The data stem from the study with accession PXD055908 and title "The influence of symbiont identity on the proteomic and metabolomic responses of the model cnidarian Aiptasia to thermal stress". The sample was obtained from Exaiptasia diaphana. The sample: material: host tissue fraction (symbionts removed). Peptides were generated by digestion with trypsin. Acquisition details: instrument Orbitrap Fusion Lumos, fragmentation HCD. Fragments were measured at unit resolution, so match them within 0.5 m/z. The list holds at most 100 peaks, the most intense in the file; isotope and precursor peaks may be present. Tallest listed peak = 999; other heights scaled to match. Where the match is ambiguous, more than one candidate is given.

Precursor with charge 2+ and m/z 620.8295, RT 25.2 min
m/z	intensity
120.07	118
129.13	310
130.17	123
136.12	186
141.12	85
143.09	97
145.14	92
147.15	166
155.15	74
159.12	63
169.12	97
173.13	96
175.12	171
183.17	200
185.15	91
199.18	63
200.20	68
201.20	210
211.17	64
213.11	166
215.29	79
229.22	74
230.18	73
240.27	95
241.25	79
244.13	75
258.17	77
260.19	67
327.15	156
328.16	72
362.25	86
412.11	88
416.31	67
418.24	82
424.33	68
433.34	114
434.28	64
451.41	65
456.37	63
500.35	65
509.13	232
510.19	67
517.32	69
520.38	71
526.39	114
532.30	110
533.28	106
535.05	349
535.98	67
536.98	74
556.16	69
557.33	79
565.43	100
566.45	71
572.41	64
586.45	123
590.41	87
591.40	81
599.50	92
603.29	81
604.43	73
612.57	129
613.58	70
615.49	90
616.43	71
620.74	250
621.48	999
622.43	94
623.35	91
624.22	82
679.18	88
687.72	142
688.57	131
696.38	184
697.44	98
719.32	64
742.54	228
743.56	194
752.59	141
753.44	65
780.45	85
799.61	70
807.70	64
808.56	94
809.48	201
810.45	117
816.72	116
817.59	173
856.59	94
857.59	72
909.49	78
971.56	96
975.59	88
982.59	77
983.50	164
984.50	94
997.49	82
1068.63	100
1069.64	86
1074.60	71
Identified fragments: 129.13: y1-H2O | 145.14: a2 | 147.15: y1 | 155.15: b2-H2O | 173.13: b2 | 362.25: y3 | 433.34: y4 | 532.30: y5 | 535.05: y10²⁺ | 742.54: y7 | 808.56: b8 | 856.59: y8 | 971.56: y9 | 1068.63: y10 | 1069.64: y10+i
Ranking:
* ATPDNPLVANTK (99%)
Mods: none | Molecular formula: C53H89N15O19 | Explained intensity: 18% | Cleavages seen: 8 of 11 | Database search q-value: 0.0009 | Stretches of unproven order: A1-T2, P6-L7, N10-T11